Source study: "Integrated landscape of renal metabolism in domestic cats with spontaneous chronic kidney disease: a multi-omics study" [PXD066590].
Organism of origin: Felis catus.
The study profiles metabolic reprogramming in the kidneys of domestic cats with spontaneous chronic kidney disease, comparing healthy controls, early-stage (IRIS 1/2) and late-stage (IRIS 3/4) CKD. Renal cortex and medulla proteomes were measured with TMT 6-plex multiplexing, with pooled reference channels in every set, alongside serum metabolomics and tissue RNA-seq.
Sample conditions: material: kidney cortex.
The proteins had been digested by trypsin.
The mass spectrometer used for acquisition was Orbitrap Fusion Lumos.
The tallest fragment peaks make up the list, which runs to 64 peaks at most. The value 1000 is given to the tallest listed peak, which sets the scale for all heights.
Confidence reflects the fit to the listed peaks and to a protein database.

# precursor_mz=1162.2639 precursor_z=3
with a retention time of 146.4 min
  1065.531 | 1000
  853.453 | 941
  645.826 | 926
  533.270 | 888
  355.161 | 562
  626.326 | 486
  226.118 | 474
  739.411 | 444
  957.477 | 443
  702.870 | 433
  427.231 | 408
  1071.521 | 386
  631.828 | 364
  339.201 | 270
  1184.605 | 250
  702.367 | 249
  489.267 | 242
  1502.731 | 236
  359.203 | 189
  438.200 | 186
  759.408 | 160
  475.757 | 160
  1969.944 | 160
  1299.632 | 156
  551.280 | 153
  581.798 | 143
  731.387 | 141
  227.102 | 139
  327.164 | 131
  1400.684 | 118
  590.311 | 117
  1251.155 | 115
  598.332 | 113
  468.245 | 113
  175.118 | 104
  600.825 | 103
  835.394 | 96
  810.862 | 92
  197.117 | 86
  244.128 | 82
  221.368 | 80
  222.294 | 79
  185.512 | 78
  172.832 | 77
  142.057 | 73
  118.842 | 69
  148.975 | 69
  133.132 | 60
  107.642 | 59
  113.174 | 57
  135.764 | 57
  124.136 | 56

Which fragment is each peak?
y1 +R (175.118), y3 +SP (359.203), y6 +C[+57.0215]LV (731.387), y8 +PE (957.477), y9 +N (1071.521), y10 +I (1184.605), y11 +D (1299.632), y12 +T (1400.684), b2 +[+229.1629]-MQ (489.267), b3 +H (626.326), b4 +L (739.411), b5 +N (853.453), b5^2 (427.231), b6^2 +P (475.757), b7 +D (1065.531), b7^2 (533.270), b8^2 +P (581.798), b9^2 +Q (645.826), b10^2 +L (702.367), a3 (598.332), internal PQ (226.118), internal PE (227.102), internal PQL (339.201), internal PEQ (355.161), internal PDPQ (438.200), internal IPEQ (468.245), internal PDPQL (551.280)

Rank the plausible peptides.
[+229.1629]-MQHLNPDPQLIPEQITTDINPEC[+57.0215]LVSPR (confidence 99%)

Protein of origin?
PH domain-containing protein (FERMT2, A0ABI7WSG6), residues 509 to 536.

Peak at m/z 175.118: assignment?
m/z 175.118, ion y1, the last residue (R), charge 1+.